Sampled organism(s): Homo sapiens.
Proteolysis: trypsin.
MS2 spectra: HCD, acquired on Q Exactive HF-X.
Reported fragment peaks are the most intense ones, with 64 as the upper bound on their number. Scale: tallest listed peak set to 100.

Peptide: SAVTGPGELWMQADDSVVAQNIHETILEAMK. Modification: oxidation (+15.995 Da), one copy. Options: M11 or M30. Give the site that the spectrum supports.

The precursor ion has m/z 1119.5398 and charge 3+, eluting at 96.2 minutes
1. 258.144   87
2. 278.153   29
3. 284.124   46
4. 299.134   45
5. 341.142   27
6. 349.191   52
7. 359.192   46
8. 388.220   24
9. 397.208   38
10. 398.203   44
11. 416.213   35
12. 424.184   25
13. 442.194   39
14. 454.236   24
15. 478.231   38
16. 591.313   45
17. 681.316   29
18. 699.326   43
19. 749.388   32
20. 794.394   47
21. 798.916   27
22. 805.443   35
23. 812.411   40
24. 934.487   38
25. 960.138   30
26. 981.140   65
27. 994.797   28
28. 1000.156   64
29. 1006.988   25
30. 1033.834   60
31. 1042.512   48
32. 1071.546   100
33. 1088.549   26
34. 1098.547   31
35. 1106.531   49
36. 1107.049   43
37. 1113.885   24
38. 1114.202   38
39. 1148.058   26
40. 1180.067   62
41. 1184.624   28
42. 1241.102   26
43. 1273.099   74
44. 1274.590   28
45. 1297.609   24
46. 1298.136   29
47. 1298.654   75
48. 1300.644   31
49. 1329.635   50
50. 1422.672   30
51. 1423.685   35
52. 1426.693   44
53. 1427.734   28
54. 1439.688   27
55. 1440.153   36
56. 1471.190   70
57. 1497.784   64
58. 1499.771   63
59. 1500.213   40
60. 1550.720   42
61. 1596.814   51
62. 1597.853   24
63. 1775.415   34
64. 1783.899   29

With the modification on M11 there is a fit to y9 at 1071.546, y11 at 1298.654 and y13 at 1497.784; with it on M30 there is not. With the modification at M11, the peptide reads SAVTGPGELWM[+15.9949]QADDSVVAQNIHETILEAMK.

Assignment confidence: secure
Labelled peaks:
278.153	y2
349.191	y3
478.231	y4
591.313	y5
805.443	y7
934.487	y8
1071.546	y9
1184.624	y10
1298.654	y11
1497.784	y13
749.388	y13^2
1596.814	y14
798.916	y14^2
1006.988	y18^2
1042.512	y19^2
1106.531	y20^2
1180.067	y21^2
1273.099	y22^2
1329.635	y23^2
1422.672	y25^2
1471.190	y26^2
258.144	b3
359.192	b4
416.213	b5
699.326	b8
812.411	b9
1148.058	y21-CH4SO^2
1241.102	y22-CH4SO^2
398.203	b5-H2O
681.316	b8-H2O
794.394	b9-H2O
1113.885	parent-NH3^3
284.124	internal PGE
341.142	internal GPGE
397.208	internal PGEL